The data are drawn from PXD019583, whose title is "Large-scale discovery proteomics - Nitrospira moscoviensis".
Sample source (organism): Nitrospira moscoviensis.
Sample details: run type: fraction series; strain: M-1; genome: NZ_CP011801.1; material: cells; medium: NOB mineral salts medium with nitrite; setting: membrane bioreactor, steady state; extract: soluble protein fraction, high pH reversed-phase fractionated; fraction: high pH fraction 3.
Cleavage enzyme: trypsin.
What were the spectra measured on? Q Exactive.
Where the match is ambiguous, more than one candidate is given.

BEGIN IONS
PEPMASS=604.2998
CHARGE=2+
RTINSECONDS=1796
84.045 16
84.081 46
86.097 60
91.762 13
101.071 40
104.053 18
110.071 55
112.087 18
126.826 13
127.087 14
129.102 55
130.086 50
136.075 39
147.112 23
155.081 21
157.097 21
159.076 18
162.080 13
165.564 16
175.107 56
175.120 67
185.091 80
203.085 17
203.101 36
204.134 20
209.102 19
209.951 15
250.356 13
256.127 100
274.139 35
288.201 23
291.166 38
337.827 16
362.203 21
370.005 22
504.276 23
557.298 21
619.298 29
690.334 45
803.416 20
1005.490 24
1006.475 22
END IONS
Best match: TTAMLADAAASGK
Probability: 99%
Modified residues: none
Elemental formula: C49H86N14O19S
Monoisotopic mass: 1206.5914 Da
Mass error: -5.3 ppm
Explained intensity: 62%
Backbone bonds with an ion: 10 of 12
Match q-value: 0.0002
Annotated peaks:
| m/z | ion |
|---|---|
| 147.112 | y(1) |
| 204.134 | y(2) |
| 291.166 | y(3) |
| 362.203 | y(4) |
| 504.276 | y(6) |
| 619.298 | y(7) |
| 690.334 | y(8) |
| 803.416 | y(9) |
| 1005.490 | y(11) |
| 203.101 | b(2) |
| 274.139 | b(3) |
| 129.102 | y(1)-H2O |
| 130.086 | y(1)-NH3 |
| 185.091 | b(2)-H2O |
| 256.127 | b(3)-H2O |
| 175.107 | a(2) |
| 159.076 | internal AS |
| 203.085 | internal AM |
| 84.081 | immonium K-NH3 |
| 86.097 | immonium L/I |
| 104.053 | immonium M |